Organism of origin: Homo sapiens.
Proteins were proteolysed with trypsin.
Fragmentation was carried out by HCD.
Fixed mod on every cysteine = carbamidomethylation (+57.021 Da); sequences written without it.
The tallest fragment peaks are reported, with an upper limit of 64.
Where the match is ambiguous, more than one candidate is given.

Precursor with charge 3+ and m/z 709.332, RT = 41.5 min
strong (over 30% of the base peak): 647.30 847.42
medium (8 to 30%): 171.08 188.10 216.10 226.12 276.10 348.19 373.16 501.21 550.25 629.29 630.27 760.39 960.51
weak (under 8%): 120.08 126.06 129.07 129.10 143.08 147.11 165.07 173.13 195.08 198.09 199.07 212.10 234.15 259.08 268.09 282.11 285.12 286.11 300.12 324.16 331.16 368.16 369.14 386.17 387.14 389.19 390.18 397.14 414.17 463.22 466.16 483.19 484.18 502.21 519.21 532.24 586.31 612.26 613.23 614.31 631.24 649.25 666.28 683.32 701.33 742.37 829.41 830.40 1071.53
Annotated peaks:
mz,ion
147.11,y_1+
234.15,y_2+
348.19,y_3+
463.22,y_4+
550.25,y_5+
647.30,y_6+
324.16,y_6++
760.39,y_7+
847.42,y_8+
960.51,y_9+
216.10,b_2+
519.21,b_5+
666.28,b_6+
129.10,y_1-H2O+
331.16,y_3-NH3+
532.24,y_5-H2O+
629.29,y_6-H2O+
630.27,y_6-NH3+
742.37,y_7-H2O+
829.41,y_8-H2O+
830.40,y_8-NH3+
1071.53,y_10-NH3+
198.09,b_2-H2O+
199.07,b_2-NH3+
285.12,b_3-H2O+
286.11,b_3-NH3+
386.17,b_4-H2O+
649.25,b_6-NH3+
188.10,a_2+
226.12,PQ internal
276.10,QM(+15.99) internal
282.11,PSD-H2O internal
300.12,PSD internal
373.16,PQM(+15.99) internal
389.19,M(+15.99)QL internal
414.17,PSDN internal
614.31,PQM(+15.99)QL internal
120.08,immonium F
Shortlist: {"NTSTDFPQM(+15.99)QLSLPSDNSK": "high, 99%"}
PTMs: oxidation on M9; Molecular formula: C88H140N24O35S; Explained intensity: 74%; Bond coverage: 12 of 18; Organism: Homo sapiens; Order taken from the database: N1-T2, S3-D5, P7-Q10